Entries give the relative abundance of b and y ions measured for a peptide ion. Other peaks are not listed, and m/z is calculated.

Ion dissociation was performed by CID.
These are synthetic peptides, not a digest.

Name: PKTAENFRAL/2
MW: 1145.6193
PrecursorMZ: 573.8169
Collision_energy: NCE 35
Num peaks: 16
226.155 42 b2
327.203 6 b3
359.240 4 y3
398.240 4 b4
472.751 19 b8(2+)
506.309 7 y4
508.270 20 b9(2+)
525.291 36 y9(2+)
527.282 9 b5
620.352 25 y5
641.325 1 b6
749.394 16 y6
788.394 3 b7
820.431 38 y7
921.479 100 y8
1049.574 1 y9

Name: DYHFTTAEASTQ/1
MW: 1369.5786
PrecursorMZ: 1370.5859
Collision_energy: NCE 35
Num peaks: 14
416.156 6 b3
535.236 3 y5
563.225 11 b4
664.273 12 b5
765.320 11 b6
808.368 6 y8
836.357 20 b7
955.437 3 y9
965.400 61 b8
1036.437 100 b9
1092.496 23 y10
1123.469 35 b10
1224.517 16 b11
1255.559 17 y11

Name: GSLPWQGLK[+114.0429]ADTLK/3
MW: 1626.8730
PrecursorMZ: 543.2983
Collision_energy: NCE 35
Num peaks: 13
258.145 2 b3
361.245 2 y3
395.227 5 y6(2+)
451.769 1 y7(2+)
476.271 1 y4
480.280 7 y8(2+)
637.349 4 y10(2+)
669.336 1 b6
684.849 2 b12(2+)
685.875 100 y11(2+)
741.391 1 b13(2+)
742.417 9 y12(2+)
839.441 1 b8

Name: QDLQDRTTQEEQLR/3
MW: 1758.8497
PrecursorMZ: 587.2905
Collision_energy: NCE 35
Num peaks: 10
357.177 10 b3
401.706 20 y6(2+)
416.262 20 y3
545.304 40 y4
638.318 100 y10(2+)
674.347 70 y5
702.347 60 y11(2+)
758.889 80 y12(2+)
802.405 50 y6
816.403 20 y13(2+)

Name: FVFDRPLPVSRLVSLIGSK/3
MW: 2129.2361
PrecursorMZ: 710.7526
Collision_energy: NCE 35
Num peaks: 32
234.145 5 y2
247.144 6 b2
291.166 16 y3
394.213 2 b3
404.250 8 y4
408.763 2 y8(2+)
486.769 2 b8(2+)
509.239 7 b4
517.334 3 y5
530.330 2 y10(2+)
536.303 3 b9(2+)
579.864 3 y11(2+)
604.366 15 y6
628.390 11 y12(2+)
657.870 20 b11(2+)
665.341 11 b5
684.932 8 y13(2+)
733.459 10 y14(2+)
763.946 10 b13(2+)
807.462 15 b14(2+)
811.509 62 y15(2+)
816.519 11 y8
864.004 75 b15(2+)
869.023 3 y16(2+)
875.477 6 b7
920.546 92 b16(2+)
942.557 17 y17(2+)
949.057 100 b17(2+)
972.620 1 y9
992.573 80 b18(2+)
1071.599 5 b9
1255.773 2 y12

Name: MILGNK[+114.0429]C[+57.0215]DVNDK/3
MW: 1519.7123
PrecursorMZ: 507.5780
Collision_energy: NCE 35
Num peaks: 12
245.132 8 b2
358.216 1 b3
376.183 2 y3
475.251 2 y4
496.727 2 y7(2+)
553.748 2 y8(2+)
582.259 9 y9(2+)
590.278 2 y5
630.297 4 b10(2+)
638.801 100 y10(2+)
695.343 10 y11(2+)
750.309 2 y6

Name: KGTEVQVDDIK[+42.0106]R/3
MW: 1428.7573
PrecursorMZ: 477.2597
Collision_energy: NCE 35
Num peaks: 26
173.116 2 y2(2+)
175.119 12 y1
186.124 1 b2
229.658 4 y3(2+)
258.145 2 b5(2+)
287.171 11 b3
322.174 58 b6(2+)
345.224 100 y2
371.708 61 b7(2+)
394.219 38 y6(2+)
416.214 8 b4
429.222 53 b8(2+)
458.309 43 y3
486.735 7 b9(2+)
507.783 3 y8(2+)
515.282 34 b5
543.277 23 b10(2+)
573.336 55 y4
628.330 23 b11(2+)
643.341 85 b6
651.338 1 y11(2+)
688.362 85 y5
742.409 24 b7
787.431 38 y6
857.436 4 b8
972.463 10 b9

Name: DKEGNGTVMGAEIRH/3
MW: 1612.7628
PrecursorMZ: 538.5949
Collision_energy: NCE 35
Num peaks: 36
156.077 6 y1
213.135 4 y3(2+)
244.129 10 b2
277.656 2 y4(2+)
312.178 9 y2
313.174 8 y5(2+)
341.685 18 y6(2+)
373.172 7 b3
401.190 3 b8(2+)
407.205 35 y7(2+)
425.262 27 y3
430.193 4 b4
456.740 9 y8(2+)
466.711 5 b9(2+)
495.221 12 b10(2+)
507.263 10 y9(2+)
530.740 9 b11(2+)
544.236 2 b5
554.305 28 y4
592.796 4 y11(2+)
595.261 2 b12(2+)
601.258 2 b6
621.306 44 y12(2+)
625.342 17 y5
651.803 1 b13(2+)
682.363 91 y6
685.828 100 y13(2+)
702.305 9 b7
729.854 97 b14(2+)
801.374 26 b8
813.404 32 y7
912.472 3 y8
932.414 6 b9
989.436 4 b10
1060.473 2 b11
1189.515 3 b12

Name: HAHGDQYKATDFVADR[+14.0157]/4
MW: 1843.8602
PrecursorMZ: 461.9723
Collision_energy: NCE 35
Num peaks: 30
188.103 2 y3(2+)
189.135 4 y1
237.637 4 y4(2+)
259.609 4 b5(2+)
304.162 6 y2
311.171 2 y5(2+)
323.638 2 b6(2+)
375.199 70 y3
403.184 2 b4
405.170 1 b7(2+)
408.851 9 b11(3+)
443.226 3 y11(3+)
469.217 1 b8(2+)
474.267 12 y4
481.569 14 y12(3+)
490.897 15 b13(3+)
504.736 1 b9(2+)
514.576 2 b14(3+)
518.211 1 b5
546.262 2 y14(3+)
552.918 2 b15(3+)
555.260 2 b10(2+)
600.306 2 y10(2+)
612.773 14 b11(2+)
621.336 3 y5
664.336 2 y11(2+)
686.307 100 b12(2+)
721.849 1 y12(2+)
736.362 7 y6
809.333 1 b7

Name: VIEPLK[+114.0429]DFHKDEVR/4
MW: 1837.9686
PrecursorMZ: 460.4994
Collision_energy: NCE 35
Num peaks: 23
213.160 18 b2
274.187 5 y2
310.831 2 y7(3+)
323.680 3 y5(2+)
342.202 4 b3
392.209 1 y6(2+)
397.742 1 b6(2+)
403.230 6 y3
429.886 4 y9(3+)
439.255 1 b4
441.247 2 b10(3+)
465.743 11 y7(2+)
467.581 2 y10(3+)
499.932 100 y11(3+)
518.257 13 y4
522.603 1 b12(3+)
523.257 10 y8(2+)
542.946 65 y12(3+)
580.641 55 y13(3+)
644.326 5 y9(2+)
646.352 2 y5
700.868 1 y10(2+)
749.394 11 y11(2+)

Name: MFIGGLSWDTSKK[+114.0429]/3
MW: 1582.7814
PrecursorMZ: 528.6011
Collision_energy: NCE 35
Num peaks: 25
261.156 6 y1
279.116 36 b2
289.169 4 y4(2+)
346.682 5 y5(2+)
389.251 14 y2
392.200 13 b3
439.722 10 y6(2+)
449.222 3 b4
476.283 24 y3
483.238 11 y7(2+)
506.243 4 b5
539.780 2 y8(2+)
568.291 11 y9(2+)
577.330 19 y4
596.801 69 y10(2+)
619.327 16 b6
653.344 100 y11(2+)
662.324 2 b12(2+)
692.357 23 y5
706.359 8 b7
726.878 30 y12(2+)
878.437 4 y6
892.439 1 b8
965.469 3 y7
1007.466 2 b9

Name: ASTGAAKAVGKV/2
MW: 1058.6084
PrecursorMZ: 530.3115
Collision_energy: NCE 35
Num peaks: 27
159.076 1 b2
246.181 10 y2
301.205 11 y6(2+)
303.203 18 y3
317.146 3 b4
336.724 4 y7(2+)
372.242 10 y8(2+)
379.214 3 b9(2+)
388.183 25 b5
400.753 17 y9(2+)
402.271 14 y4
407.725 4 b10(2+)
451.277 100 y10(2+)
459.220 10 b6
471.772 56 b11(2+)
473.308 22 y5
494.793 40 y11(2+)
587.315 12 b7
601.403 11 y6
658.352 8 b8
672.440 39 y7
743.477 17 y8
757.420 50 b9
800.499 19 y9
814.442 26 b10
901.547 6 y10
942.537 10 b11

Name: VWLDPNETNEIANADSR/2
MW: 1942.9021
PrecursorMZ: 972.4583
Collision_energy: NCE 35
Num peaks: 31
286.155 8 b2
377.178 6 y3
399.239 5 b3
448.215 7 y4
514.266 19 b4
562.258 13 y5
633.295 34 y6
715.829 44 y13(2+)
725.362 3 b6
746.379 14 y7
773.342 16 y14(2+)
829.884 22 y15(2+)
854.404 15 b7
875.422 7 y8
922.924 6 y16(2+)
955.452 22 b8
989.465 10 y9
1069.495 2 b9
1090.512 20 y10
1198.537 12 b10
1219.555 6 y11
1311.622 15 b11
1333.598 4 y12
1382.659 10 b12
1430.651 100 y13
1496.702 4 b13
1545.678 44 y14
1567.739 3 b14
1658.762 10 y15
1682.766 5 b15
1769.798 1 b16

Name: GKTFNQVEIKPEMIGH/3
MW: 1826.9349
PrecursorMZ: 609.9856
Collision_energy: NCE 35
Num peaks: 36
186.124 4 b2
213.098 5 y2
287.171 1 b3
326.182 2 y3
338.674 1 b6(2+)
342.163 7 y6(2+)
406.210 3 y7(2+)
434.240 2 b4
452.730 2 b8(2+)
457.223 3 y4
462.752 13 y8(2+)
509.272 4 b9(2+)
527.273 5 y9(2+)
548.283 7 b5
573.319 6 b10(2+)
576.808 6 y10(2+)
586.265 10 y5
621.846 2 b11(2+)
640.837 5 y11(2+)
676.341 3 b6
683.318 44 y6
686.367 4 b12(2+)
697.858 10 y12(2+)
751.887 3 b13(2+)
771.393 37 y13(2+)
775.410 6 b7
808.429 5 b14(2+)
811.413 6 y7
821.917 100 y14(2+)
836.940 37 b15(2+)
904.452 10 b8
924.497 4 y8
1017.536 17 b9
1053.540 5 y9
1145.631 2 b10
1152.608 2 y10